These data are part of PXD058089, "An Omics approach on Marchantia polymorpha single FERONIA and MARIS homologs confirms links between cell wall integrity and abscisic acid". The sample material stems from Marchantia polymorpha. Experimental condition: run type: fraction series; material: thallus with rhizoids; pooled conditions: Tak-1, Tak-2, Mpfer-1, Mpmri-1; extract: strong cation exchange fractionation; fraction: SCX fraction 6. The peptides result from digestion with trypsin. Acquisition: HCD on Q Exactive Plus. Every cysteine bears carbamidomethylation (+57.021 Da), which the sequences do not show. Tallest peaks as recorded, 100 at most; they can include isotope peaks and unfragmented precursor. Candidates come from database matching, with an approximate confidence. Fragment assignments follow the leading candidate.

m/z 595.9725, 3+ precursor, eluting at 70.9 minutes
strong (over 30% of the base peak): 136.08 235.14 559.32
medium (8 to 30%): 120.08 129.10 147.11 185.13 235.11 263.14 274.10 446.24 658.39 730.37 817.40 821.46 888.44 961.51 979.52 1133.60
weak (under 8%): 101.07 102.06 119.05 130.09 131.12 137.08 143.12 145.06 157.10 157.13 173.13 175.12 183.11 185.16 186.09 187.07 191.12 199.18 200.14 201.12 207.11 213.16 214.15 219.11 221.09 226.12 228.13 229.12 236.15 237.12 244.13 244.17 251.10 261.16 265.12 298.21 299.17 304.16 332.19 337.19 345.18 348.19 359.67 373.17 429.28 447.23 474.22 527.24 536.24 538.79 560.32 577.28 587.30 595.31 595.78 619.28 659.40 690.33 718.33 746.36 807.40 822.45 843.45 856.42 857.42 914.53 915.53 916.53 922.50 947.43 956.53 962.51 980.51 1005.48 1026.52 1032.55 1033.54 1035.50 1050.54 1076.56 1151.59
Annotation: 147.11 y1 +K, 261.16 y2 +N, 332.19 y3 +A, 446.24 y4 +N, 559.32 y5 +L, 658.39 y6 +V, 821.46 y7 +Y, 922.50 y8 +T, 979.52 y9 +G, 263.14 b2 +VY, 536.24 b5 +SGE, 129.10 y1-H2O, 130.09 y1-NH3, 244.13 y2-NH3, 961.51 y9-H2O, 1032.55 y10-H2O, 1133.60 y11-H2O, 718.33 b7-H2O, 235.14 a2, 145.06 internal SG, 173.13 internal VT-CO, 183.11 internal VT-H2O, 185.16 internal VL-CO, 186.09 internal NA, 187.07 internal GE, 200.14 internal LN-CO, 201.12 internal VT, 213.16 internal VL, 228.13 internal LN, 229.12 internal EV, 237.12 internal TY-CO, 251.10 internal YS, 265.12 internal TY, 274.10 internal SGE, 299.17 internal LNA, 373.17 internal SGEV, 102.06 imm. E, 136.08 imm. Y, 137.08 imm. Y M+1, 236.15 a2 M+1, 447.23 y4 M+1, 962.51 y9-H2O M+1
Assignment: VYSGEVTAGTYVLNANK
Match confidence: firm
Calculated monoisotopic mass: 1784.8945 Da | Backbone bonds with an ion: 11 of 16 | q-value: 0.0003 | Source protein: Elongation factor G, chloroplastic (AXG93_4577s1040, A0A176W5Y1) | Taxon: Marchantia polymorpha | Neutral mass: 1784.896 Da
Probable second peptide in the scan: GVFAADEDLVR, 2+, precursor 596.30. Ions: 157.10 b2, 175.12 y1, 304.16 b3, 746.36 y6, 817.40 y7, 888.44 y8